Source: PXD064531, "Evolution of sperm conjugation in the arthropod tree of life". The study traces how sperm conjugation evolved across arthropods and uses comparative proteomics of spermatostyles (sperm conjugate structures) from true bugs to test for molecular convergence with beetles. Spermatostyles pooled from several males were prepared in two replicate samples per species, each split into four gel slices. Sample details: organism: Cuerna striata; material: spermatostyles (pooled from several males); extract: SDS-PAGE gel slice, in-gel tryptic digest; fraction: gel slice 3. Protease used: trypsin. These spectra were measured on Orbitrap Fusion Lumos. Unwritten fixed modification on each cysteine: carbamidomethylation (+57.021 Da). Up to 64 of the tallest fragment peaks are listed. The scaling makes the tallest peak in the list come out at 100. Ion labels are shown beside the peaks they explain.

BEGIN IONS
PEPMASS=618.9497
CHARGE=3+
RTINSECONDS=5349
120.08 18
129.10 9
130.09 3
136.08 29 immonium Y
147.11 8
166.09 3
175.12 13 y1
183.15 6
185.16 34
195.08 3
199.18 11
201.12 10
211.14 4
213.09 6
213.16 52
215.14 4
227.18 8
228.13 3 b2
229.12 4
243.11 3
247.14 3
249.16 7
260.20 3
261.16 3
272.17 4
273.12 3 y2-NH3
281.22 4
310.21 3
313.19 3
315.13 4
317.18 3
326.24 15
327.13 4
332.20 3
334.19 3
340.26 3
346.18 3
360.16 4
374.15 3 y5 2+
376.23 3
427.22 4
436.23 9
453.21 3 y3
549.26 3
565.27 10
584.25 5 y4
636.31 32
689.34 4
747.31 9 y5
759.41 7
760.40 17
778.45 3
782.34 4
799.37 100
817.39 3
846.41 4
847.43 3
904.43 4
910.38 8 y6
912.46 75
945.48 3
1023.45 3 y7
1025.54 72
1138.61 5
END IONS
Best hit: VQADYSAPLYYMYDR (probable)
PTMs: none; Chemical formula: C85H119N19O26S; Explained intensity: 11%; Backbone bonds with an ion: 7 of 14; Source protein: GH18 domain-containing protein (g.25227, A0A1B6G5U0); Neutral mass: 1853.827 Da; Order not shown by the fragments: V1-Q2, A3-P8, Y13-D14
Further peaks fit a co-eluting peptide: VLLLYAENFR (2+), giving b2 = 213.16 | b3 = 326.24 | y3 = 436.23 | y4 = 565.27 | y5 = 636.31 | y6 = 799.37 | y7 = 912.46 | y8 = 1025.54